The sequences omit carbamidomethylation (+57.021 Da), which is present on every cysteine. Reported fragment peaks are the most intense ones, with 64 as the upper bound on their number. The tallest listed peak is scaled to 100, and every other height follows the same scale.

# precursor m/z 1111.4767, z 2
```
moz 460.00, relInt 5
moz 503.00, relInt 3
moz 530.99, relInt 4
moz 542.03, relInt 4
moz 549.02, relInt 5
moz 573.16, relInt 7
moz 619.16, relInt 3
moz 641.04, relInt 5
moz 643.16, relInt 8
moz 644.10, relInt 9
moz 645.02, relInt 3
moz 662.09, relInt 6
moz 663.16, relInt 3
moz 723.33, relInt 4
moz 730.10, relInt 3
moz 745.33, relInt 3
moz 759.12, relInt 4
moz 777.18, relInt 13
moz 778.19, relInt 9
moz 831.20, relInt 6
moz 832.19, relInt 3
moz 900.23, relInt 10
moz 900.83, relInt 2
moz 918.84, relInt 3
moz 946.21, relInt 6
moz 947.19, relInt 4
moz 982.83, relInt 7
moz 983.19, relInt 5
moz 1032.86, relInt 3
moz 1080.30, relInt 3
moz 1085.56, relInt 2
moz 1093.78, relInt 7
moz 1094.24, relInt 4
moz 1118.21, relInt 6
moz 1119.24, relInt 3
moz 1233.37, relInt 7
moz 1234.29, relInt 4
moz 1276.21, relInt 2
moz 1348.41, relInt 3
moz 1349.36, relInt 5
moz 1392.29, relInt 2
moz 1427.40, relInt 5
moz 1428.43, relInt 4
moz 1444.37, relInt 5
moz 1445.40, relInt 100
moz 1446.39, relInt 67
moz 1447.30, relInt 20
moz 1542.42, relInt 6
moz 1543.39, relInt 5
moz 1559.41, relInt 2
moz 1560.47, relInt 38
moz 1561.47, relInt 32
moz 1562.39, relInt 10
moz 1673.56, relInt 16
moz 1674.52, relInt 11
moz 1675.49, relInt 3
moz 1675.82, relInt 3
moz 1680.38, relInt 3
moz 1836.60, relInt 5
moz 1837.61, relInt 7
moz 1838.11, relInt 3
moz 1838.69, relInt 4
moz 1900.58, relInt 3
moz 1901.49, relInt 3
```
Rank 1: ASVQYLDPDDGDDSTTGYFR
Assignment confidence: moderate, 80%
Alternative assignments: ASVQYLDPDDGDDTTSGYFR (very weak, 15%)
More than one sequence is compatible with the scan.
Precursor neutral mass: 2220.939 Da
Annotation, taking the likeliest candidate: [(530.99, "b5-H2O"), (542.03, "y4"), (549.02, "b5"), (643.16, "y5"), (644.10, "b6-H2O"), (645.02, "b6-H2O M+1"), (662.09, "b6"), (663.16, "b6 M+1"), (759.12, "b7-H2O"), (777.18, "b7"), (831.20, "y7"), (832.19, "y7 M+1"), (918.84, "y16²⁺"), (946.21, "y8"), (947.19, "y8 M+1"), (982.83, "y17²⁺"), (1118.21, "y10"), (1119.24, "y10 M+1"), (1233.37, "y11"), (1234.29, "y11 M+1"), (1276.21, "b12"), (1348.41, "y12"), (1427.40, "y13-H2O"), (1445.40, "y13"), (1446.39, "y13 M+1"), (1542.42, "y14-H2O"), (1560.47, "y14"), (1561.47, "y14 M+1"), (1673.56, "y15"), (1674.52, "y15 M+1"), (1680.38, "b16"), (1836.60, "y16"), (1837.61, "y16 M+1"), (1900.58, "b18"), (1901.49, "b18 M+1")]

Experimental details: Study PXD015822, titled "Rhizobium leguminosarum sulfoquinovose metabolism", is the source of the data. The sample was obtained from Rhizobium cf. leguminosarum. Conditions of this sample: material: whole cell lysate; treatment: sulfoquinovose. The protease here was trypsin. Acquisition details: instrument LTQ Orbitrap Elite, fragmentation CID. Fragment m/z values are accurate only to about 0.5.